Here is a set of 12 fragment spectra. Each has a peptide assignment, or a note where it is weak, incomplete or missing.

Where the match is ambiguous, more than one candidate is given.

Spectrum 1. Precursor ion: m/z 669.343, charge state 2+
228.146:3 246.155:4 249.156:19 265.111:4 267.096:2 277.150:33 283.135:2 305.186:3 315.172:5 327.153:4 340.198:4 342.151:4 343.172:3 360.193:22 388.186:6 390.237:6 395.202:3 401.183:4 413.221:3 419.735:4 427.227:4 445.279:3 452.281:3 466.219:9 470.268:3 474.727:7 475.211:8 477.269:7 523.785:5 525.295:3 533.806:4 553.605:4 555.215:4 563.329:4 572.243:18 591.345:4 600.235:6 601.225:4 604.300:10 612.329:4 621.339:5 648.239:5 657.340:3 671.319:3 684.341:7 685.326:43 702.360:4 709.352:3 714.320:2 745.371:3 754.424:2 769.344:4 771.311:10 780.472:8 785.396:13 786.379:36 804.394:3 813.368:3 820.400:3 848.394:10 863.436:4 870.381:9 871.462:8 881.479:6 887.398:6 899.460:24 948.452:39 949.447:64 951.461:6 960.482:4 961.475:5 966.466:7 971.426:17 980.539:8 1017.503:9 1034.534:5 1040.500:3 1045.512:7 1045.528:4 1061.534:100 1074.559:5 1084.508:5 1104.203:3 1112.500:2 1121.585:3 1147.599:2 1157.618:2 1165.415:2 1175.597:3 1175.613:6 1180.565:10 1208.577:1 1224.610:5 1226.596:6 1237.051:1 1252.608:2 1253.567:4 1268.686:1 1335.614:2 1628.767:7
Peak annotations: 228.15 y_2-H2O; 246.16 y_2; 249.16 a_2; 277.15 b_2; 343.17 y_3-NH3; 360.19 y_3; 390.24 b_3; 466.22 y_8-NH3^2; 474.73 y_8^2; 572.24 y_5-NH3; 604.30 y_10-NH3^2; 684.34 y_6-H2O; 685.33 y_6-NH3; 702.36 y_6; 785.40 y_7; 948.45 y_8; 960.48 b_8-H2O; 961.48 b_8-NH3; 1061.53 y_9; 1224.61 y_10
What it could be:
1. IYLYT[-18.0106]LNDNAR [80%]
2. IYLYTLND[-18.0106]NAR [10%]
These differ only in where the modification sits.
Species: Homo sapiens

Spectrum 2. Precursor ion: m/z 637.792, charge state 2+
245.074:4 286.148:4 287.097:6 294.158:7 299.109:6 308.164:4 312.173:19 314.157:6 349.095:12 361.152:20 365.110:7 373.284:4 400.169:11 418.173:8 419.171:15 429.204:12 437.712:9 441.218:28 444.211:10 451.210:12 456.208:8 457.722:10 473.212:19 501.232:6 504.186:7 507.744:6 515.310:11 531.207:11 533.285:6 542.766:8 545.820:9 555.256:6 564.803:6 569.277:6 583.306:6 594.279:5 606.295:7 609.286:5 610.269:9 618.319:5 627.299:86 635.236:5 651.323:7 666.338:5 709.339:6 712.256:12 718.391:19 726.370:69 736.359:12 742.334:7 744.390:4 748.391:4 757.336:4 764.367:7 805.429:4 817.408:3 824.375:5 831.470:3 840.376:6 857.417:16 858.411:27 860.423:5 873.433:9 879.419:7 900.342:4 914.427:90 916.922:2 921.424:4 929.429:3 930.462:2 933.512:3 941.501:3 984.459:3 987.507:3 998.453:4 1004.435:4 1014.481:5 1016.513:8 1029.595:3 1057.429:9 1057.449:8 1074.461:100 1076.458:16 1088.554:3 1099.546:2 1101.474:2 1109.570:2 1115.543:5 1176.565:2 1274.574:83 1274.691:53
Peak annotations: 312.17 y_2; 361.15 b_3; 400.17 b_4-H2O; 418.17 b_4; 429.20 y_6^2; 441.22 y_3; 457.72 y_7^2; 531.21 b_5-H2O; 594.28 y_9^2; 609.29 y_4-H2O; 610.27 y_4-NH3; 627.30 y_4; 709.34 y_5-NH3; 726.37 y_5; 840.38 y_6-NH3; 857.42 y_6; 914.43 y_7; 1057.43 y_8-NH3; 1074.46 y_8; 1274.57 prec
What it could be:
1. SLC[+57.0215]GMVWEHR [99%]
Formula: C54H83N17O15S2; Calculated mass: 1273.5696 Da; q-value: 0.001; Species: Homo sapiens

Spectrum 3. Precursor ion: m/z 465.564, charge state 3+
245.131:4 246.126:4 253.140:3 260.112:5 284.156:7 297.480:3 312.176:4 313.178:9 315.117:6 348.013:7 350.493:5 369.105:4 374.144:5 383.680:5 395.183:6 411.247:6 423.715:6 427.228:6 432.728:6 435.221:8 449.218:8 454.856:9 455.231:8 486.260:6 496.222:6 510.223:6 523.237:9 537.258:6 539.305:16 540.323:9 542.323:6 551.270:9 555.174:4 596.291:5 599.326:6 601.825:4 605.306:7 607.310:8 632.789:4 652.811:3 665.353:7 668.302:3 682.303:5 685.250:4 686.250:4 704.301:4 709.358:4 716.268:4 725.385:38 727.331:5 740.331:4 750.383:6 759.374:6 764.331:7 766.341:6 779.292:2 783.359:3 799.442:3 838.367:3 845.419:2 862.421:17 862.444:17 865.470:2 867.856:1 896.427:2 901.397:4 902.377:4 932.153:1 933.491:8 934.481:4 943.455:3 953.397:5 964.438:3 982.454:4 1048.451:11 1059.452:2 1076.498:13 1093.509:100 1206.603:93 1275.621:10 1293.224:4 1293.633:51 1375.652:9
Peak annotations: 284.16 b_3-H2O; 312.18 y_2; 395.18 int. AHW; 411.25 y_3; 539.31 y_4; 551.27 int. HWQV; 725.39 y_5; 838.37 b_7-H2O; 845.42 y_6-NH3; 862.44 y_6; 933.49 y_7; 1076.50 y_8-NH3; 1093.51 y_8; 1206.60 y_9; 1275.62 y_10-H2O; 1293.63 y_10
What it could be:
1. TSLC[+57.0215]AHWQVHR [99%]
Formula: C60H91N21O16S; Calculated mass: 1393.6673 Da; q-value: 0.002; Species: Homo sapiens

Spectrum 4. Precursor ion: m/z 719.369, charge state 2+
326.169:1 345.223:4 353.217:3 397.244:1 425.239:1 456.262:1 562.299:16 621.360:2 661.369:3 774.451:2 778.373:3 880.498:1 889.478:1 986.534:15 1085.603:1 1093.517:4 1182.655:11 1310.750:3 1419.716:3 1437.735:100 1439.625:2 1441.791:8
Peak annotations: 345.22 y_3; 778.37 b_7; 1093.52 b_10; 1437.74 prec
What it could be:
1. IANLQTDLSDGLR and a sodium ion in place of a proton (+21.982 Da), position not fixed by the fragments [25%]

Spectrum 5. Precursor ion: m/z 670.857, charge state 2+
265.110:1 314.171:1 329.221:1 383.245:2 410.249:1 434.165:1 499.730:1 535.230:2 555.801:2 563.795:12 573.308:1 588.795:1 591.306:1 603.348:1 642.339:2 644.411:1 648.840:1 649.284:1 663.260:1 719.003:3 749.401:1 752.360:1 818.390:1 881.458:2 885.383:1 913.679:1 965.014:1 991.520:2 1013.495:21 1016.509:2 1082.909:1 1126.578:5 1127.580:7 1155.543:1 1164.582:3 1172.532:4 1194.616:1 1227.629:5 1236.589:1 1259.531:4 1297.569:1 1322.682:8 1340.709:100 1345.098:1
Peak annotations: 563.80 y_10^2; 1013.50 y_9; 1126.58 y_10; 1194.62 b_11; 1227.63 y_11; 1340.71 prec
What it could be:
1. ITLPVDFVTADK with a sodium ion in place of a proton (+21.982 Da) (unlocalised) [40%]

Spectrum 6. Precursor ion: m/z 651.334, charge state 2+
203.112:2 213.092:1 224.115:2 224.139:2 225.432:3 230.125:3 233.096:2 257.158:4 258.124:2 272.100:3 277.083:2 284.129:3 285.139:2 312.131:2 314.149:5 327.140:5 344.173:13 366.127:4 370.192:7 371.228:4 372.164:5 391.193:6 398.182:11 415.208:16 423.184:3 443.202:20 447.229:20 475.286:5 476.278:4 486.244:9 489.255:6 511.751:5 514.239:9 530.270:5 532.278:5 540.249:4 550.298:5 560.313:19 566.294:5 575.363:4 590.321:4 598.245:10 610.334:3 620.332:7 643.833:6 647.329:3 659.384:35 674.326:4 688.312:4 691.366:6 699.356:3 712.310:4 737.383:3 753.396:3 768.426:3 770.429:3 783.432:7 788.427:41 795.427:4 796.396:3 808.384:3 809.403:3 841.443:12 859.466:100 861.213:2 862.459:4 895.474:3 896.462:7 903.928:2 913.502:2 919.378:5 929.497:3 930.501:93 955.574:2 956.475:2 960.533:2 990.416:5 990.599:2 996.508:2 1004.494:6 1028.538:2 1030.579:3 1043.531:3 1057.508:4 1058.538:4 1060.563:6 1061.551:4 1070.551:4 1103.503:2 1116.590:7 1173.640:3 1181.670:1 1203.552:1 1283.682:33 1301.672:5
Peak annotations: 258.12 int. AW; 344.17 a_4; 372.16 b_4; 415.21 a_5; 443.20 b_5; 447.23 y_4; 486.24 a_6; 514.24 b_6; 560.31 y_5; 659.38 y_6; 788.43 y_7; 841.44 y_8-H2O; 859.47 y_8; 930.50 y_9; 1116.59 y_10
What it could be:
1. GGAWAAEVISNAR [99%]
Formula: C56H88N18O18; Calculated mass: 1300.6524 Da; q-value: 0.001; Species: Homo sapiens

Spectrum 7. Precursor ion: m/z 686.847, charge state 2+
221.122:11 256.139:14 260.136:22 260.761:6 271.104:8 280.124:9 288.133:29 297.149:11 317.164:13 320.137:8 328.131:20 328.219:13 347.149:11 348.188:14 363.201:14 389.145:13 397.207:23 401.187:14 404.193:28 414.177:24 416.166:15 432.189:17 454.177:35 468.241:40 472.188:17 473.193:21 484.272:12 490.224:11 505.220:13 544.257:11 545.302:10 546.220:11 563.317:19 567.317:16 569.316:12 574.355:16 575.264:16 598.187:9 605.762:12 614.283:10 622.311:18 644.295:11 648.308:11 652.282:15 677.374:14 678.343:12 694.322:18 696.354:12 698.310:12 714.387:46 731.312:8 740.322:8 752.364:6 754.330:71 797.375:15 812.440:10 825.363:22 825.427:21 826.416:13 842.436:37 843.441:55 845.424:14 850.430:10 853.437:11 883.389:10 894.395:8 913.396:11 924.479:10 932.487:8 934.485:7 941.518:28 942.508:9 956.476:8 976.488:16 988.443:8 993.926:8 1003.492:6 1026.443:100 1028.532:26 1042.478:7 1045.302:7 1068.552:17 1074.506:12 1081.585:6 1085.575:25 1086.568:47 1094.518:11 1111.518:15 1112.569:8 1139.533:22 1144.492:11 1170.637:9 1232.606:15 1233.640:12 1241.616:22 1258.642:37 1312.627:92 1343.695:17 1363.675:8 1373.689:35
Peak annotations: 260.14 a_2; 271.10 b_2-NH3; 288.13 b_2; 317.16 a_3; 328.13 b_3-NH3; 397.21 y_3; 404.19 a_4; 414.18 b_4-H2O; 432.19 b_4; 468.24 y_4; 567.32 y_5; 678.34 prec-NH3^2; 714.39 y_6; 825.43 y_7-NH3; 842.44 y_7; 924.48 y_8-NH3; 941.52 y_8; 976.49 b_9; 1028.53 y_9; 1068.55 y_10-NH3; 1085.58 y_10
What it could be:
1. [+26.0157]-NFGSVQFVASYK [70%]

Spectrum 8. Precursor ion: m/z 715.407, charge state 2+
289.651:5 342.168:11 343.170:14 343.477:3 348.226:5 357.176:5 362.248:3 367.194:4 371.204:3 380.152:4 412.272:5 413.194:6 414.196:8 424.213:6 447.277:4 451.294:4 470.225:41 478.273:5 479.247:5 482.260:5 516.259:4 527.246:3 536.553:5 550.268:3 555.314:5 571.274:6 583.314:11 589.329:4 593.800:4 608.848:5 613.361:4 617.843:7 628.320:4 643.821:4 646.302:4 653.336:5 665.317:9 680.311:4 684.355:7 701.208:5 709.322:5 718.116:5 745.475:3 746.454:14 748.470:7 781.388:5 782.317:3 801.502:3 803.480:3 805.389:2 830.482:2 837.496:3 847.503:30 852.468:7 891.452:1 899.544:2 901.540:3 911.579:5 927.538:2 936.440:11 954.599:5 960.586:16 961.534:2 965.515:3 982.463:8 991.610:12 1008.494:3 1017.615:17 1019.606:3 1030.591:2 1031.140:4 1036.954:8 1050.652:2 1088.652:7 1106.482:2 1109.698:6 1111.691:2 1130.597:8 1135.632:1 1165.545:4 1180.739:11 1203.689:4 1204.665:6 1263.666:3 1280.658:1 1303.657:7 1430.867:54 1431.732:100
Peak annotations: 342.17 b_3; 357.18 int. DAGI; 470.23 b_5; 555.31 a_6; 583.31 b_6; 684.36 b_7; 746.45 y_6; 830.48 y_7-NH3; 847.50 y_7; 960.59 y_8; 1017.62 y_9; 1088.65 y_10; 1203.69 y_11
What it could be:
1. [+26.0157]-LSDAGITPLFLTR [90%]
Calculated mass: 1428.7977 Da; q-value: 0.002; Species: Homo sapiens

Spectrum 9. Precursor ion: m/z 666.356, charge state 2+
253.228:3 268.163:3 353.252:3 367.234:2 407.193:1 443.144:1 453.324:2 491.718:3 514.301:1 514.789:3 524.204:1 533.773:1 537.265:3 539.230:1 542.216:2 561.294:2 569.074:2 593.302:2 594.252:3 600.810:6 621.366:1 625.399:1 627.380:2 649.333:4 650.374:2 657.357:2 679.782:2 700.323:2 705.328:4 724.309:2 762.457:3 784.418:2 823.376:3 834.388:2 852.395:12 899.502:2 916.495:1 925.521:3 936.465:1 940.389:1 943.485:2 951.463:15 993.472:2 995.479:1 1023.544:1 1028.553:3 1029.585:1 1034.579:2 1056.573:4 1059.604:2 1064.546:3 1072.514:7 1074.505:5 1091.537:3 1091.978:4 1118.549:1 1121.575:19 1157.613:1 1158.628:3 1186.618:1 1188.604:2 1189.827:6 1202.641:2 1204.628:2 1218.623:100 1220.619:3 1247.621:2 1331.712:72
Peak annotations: no assignments
What it could be: unassigned

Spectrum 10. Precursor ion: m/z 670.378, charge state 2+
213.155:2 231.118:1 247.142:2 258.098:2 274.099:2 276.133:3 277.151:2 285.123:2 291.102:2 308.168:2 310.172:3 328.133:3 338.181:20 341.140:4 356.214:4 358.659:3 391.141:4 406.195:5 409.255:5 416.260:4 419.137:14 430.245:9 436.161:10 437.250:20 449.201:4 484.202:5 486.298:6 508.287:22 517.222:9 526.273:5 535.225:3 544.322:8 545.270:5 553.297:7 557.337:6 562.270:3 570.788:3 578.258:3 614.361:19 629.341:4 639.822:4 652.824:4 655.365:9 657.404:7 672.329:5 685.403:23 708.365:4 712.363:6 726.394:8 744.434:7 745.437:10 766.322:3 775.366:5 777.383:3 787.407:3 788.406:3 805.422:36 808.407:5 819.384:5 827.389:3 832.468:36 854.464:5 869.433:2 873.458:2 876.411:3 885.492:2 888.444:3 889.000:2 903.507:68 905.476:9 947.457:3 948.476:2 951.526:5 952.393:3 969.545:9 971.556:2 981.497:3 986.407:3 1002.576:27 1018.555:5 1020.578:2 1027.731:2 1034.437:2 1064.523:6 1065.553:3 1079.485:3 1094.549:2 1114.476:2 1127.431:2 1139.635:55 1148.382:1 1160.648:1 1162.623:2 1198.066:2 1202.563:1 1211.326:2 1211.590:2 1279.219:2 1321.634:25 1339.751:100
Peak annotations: 276.13 int. FAG; 338.18 b_3; 409.26 a_4; 437.25 b_4; 486.30 y_4; 508.29 b_5; 557.34 y_5; 614.36 y_6; 655.37 b_6; 685.40 y_7; 726.39 b_7; 832.47 y_8; 854.46 b_9; 885.49 y_9-H2O; 903.51 y_9; 1002.58 y_10; 1139.64 y_11; 1339.75 prec
What it could be:
1. TVHVAFAGAPITR [99%]
Formula: C61H98N18O16; Calculated mass: 1338.7408 Da; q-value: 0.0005; Species: Homo sapiens

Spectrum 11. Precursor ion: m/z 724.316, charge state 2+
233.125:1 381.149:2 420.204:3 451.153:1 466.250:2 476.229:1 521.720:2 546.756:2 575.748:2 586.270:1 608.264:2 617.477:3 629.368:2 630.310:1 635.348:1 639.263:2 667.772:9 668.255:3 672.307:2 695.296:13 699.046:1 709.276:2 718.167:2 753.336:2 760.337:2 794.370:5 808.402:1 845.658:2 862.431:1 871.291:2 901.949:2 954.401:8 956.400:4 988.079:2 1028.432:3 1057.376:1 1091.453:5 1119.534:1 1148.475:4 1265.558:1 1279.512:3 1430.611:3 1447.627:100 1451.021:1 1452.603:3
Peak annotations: 381.15 int. GQ[+0.9840]GH; 420.20 y_4; 476.23 b_5-H2O; 608.26 y_6; 639.26 y_12^2; 667.77 y_13^2; 695.30 y_7; 753.34 b_7; 794.37 y_8; 954.40 y_9; 1028.43 b_10; 1091.45 y_10; 1148.48 y_11; 1447.63 prec
What it could be:
1. IGQ[+0.9840]GHC[+57.0215]VSGMGMGR [99%]
Formula: C56H94N20O19S3; Calculated mass: 1446.6166 Da; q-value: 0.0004; Species: Homo sapiens

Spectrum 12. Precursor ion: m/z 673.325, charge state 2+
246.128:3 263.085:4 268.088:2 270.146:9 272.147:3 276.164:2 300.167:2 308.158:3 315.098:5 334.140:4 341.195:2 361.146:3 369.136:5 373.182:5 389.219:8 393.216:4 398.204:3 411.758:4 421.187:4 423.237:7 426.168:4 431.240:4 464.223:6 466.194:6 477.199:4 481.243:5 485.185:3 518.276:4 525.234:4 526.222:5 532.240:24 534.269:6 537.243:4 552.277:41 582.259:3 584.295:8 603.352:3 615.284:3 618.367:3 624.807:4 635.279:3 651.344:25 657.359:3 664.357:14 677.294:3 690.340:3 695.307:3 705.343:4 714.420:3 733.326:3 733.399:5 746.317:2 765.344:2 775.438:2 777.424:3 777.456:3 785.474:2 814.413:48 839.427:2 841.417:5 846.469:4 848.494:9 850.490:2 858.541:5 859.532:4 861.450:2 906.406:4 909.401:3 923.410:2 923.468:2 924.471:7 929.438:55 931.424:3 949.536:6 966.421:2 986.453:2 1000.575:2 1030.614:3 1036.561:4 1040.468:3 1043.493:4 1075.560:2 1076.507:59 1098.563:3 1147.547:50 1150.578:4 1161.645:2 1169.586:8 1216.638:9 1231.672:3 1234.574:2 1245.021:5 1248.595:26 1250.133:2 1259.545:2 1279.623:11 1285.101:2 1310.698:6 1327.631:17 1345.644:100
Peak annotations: 270.15 b_3; 276.16 y_2; 334.14 int. AFD; 423.24 y_3; 426.17 int. FDY; 525.23 int. FDYV; 532.24 b_5; 534.27 y_4-H2O; 552.28 y_4; 624.81 y_10^2; 651.34 y_5; 677.29 b_6-H2O; 695.31 b_6; 814.41 y_6; 923.41 b_8; 929.44 y_7; 1076.51 y_8; 1147.55 y_9; 1248.60 y_10; 1345.64 prec
What it could be:
1. PTAFDYVEFTR [99%]
Formula: C63H88N14O19; Calculated mass: 1344.6350 Da; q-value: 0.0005; Species: Homo sapiens

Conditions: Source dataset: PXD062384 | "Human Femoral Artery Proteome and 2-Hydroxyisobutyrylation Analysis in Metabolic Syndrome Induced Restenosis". The analysed material came from Homo sapiens. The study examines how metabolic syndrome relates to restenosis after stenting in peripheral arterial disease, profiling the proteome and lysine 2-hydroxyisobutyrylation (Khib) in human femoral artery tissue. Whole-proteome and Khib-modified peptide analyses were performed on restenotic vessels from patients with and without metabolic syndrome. The peptides come from proteins digested with trypsin. Measured on timsTOF Pro. Note that fragments of known charge are reported as if singly charged.